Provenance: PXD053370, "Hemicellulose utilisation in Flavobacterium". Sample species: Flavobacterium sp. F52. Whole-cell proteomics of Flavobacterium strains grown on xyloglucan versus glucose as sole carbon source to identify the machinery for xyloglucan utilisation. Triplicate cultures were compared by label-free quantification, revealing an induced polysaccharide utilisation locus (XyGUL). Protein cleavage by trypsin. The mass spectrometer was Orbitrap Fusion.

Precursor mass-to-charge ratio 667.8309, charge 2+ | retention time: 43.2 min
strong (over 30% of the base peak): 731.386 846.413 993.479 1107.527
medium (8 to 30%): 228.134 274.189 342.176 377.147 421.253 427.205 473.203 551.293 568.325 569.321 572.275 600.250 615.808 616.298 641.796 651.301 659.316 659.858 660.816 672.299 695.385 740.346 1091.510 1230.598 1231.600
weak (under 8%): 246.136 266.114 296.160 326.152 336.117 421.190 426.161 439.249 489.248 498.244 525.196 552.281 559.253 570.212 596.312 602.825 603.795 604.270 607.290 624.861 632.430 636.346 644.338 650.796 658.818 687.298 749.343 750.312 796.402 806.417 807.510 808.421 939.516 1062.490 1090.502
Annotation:
228.134: b2
274.189: y2
342.176: b3
377.147: NFD internal
421.253: y3
489.248: b4
551.293: y4-NH3
568.325: y4
604.270: b5
658.818: prec-H2O++
659.316: prec-NH3++
731.386: y5
750.312: b6-NH3
846.413: y6
993.479: y7
1090.502: y8-NH3
1107.527: y8
Call: NLNFDYFFVR, almost certain
Mods: none
Formula: C65H87N15O16
Error: +1.3 ppm
Intensity explained: 56%
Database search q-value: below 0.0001
Neutral mass: 1333.647 Da